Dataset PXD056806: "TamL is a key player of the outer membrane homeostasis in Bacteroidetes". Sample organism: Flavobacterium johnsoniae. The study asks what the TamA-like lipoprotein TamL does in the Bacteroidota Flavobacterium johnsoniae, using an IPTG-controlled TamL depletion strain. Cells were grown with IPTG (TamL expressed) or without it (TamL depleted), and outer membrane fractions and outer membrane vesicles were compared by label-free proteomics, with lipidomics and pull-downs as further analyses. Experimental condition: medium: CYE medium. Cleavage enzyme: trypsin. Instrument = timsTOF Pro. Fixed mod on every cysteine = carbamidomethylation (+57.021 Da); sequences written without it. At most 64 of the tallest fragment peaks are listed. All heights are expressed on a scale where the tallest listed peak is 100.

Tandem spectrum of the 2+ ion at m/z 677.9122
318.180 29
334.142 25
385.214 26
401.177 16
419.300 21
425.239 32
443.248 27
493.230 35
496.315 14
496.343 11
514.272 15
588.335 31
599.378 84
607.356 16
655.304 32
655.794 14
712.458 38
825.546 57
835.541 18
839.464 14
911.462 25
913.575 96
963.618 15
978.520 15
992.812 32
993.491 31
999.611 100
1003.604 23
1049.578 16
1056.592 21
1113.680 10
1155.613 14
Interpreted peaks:
y5 599.378
y6 712.458
y7 825.546
y9 999.611
b4 443.248
b4-18 425.239
Assignment: IEISSILPIIEK
Certainty: fairly high, 90%
Molecular formula: C63H111N13O19 | Monoisotopic mass: 1353.8119 Da | Precursor error: -1.5 ppm | Bonds covered: 5 of 11